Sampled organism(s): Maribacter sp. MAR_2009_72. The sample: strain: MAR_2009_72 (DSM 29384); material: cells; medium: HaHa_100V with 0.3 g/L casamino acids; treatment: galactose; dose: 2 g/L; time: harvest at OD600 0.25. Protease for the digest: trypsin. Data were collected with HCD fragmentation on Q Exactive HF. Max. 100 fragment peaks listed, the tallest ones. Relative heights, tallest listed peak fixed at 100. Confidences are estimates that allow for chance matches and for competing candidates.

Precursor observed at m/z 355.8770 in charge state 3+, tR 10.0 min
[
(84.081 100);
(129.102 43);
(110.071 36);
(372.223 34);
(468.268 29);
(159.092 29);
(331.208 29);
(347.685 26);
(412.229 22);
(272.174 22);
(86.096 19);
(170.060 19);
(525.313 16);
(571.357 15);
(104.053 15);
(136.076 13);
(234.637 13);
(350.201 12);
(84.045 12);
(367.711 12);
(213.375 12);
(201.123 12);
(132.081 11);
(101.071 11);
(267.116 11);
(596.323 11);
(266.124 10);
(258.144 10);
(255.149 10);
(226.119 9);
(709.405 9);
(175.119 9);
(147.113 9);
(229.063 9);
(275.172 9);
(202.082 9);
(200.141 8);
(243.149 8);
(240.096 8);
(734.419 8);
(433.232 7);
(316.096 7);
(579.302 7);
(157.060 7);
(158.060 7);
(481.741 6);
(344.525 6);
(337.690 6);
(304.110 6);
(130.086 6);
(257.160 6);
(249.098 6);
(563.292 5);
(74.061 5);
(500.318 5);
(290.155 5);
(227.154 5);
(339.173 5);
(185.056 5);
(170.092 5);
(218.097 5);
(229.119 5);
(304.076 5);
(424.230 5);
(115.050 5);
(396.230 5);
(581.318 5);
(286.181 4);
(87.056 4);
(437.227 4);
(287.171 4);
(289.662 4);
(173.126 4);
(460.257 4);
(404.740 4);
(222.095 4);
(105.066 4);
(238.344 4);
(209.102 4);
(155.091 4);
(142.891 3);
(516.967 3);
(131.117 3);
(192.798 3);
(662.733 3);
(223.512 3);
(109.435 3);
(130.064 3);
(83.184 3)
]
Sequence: KEVLQHGVR
Estimated probability: 99%
Other candidates: -
Mods: none
Molecular formula: C46H80N16O13
Monoisotopic mass: 1064.6091 Da
Precursor error: +0.1 ppm
Share of listed intensity explained: 36%
Cleavages seen: 6 of 8
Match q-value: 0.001
Residues whose order the peaks leave open: K1-E2, G7-V8
Marked peaks: y1 175.119, y3 331.208, y4 468.268, y4(2+) 234.637, y5 596.323, y6 709.405, y7(2+) 404.740, b2 258.144, y2-NH3 257.160, y5-NH3 579.302, y5-NH3(2+) 290.155, y7-NH3(2+) 396.230, y8-H2O(2+) 460.257, b5-NH3 581.318, prec-NH3(3+) 350.201, imm(E-H2O) 84.045, imm(K-NH3) 84.081, imm(L/I) 86.096, imm(Q) 101.071, imm(H) 110.071
Probably mixed in: SNMYAKPQK (3+), giving y1 147.113, b2 202.082, y2 275.172, y3 372.223, y4 500.318, y5 571.357, y6 734.419